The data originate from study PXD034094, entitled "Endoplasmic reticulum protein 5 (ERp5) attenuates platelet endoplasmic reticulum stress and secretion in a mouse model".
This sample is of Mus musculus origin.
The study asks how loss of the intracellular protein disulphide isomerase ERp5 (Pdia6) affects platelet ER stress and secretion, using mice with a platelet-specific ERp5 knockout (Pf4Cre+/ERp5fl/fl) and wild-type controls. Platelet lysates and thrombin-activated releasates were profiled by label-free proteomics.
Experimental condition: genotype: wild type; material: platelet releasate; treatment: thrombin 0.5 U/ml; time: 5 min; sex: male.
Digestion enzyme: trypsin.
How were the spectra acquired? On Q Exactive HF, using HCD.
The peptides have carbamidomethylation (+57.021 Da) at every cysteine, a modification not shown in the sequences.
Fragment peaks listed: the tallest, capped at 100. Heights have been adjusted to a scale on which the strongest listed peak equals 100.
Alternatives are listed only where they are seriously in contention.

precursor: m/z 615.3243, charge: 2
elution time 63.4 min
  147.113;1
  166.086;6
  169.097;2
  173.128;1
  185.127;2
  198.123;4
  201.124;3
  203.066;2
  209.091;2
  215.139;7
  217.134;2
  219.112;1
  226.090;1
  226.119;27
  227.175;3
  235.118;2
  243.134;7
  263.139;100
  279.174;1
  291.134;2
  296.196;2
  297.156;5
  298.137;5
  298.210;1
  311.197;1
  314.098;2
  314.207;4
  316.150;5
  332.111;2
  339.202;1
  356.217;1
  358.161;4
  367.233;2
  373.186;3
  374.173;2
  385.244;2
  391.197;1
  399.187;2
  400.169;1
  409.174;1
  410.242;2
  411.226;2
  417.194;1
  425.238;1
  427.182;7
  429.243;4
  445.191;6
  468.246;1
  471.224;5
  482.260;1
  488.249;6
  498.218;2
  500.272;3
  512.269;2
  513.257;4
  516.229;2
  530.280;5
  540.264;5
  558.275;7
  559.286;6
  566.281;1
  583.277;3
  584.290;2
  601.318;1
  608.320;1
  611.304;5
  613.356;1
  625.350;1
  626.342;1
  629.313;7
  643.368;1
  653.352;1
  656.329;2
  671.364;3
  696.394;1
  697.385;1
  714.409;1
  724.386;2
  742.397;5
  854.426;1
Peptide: LEDSLLAPQPF
Match confidence: very high, 99%
Precursor mass error: +0.1 ppm | Cleavages seen: 9 of 10 | Protein match: Leucine-rich HEV glycoprotein (Lrg1, Q91XL1) | Organism: Mus musculus | Neutral mass: 1228.634 Da | Cleavage: one end was not made by the enzyme
Annotation:
y1 166.086
int AP 169.097
int SL-CO 173.128
int LA 185.127
int PQ-CO 198.123
int SL 201.124
int DS 203.066
a2 215.139
int PQ 226.119
int LL 227.175
b2 243.134
y2 263.139
int SLL-H2O 296.196
int APQ 297.156
int DSL-H2O 298.137
int LLA 298.210
int EDS-H2O 314.098
int SLL 314.207
int DSL 316.150
int EDS 332.111
b3 358.161
y3-H2O 373.186
y3-NH3 374.173
int SLLA 385.244
y3 391.197
int LAPQ 410.242
a4 417.194
b4-H2O 427.182
b4 445.191
y4-NH3 471.224
y4 488.249
a5 530.280
b5-H2O 540.264
b5 558.275
y5 559.286
a6 643.368
b6-H2O 653.352
b6 671.364
b7-H2O 724.386
b7 742.397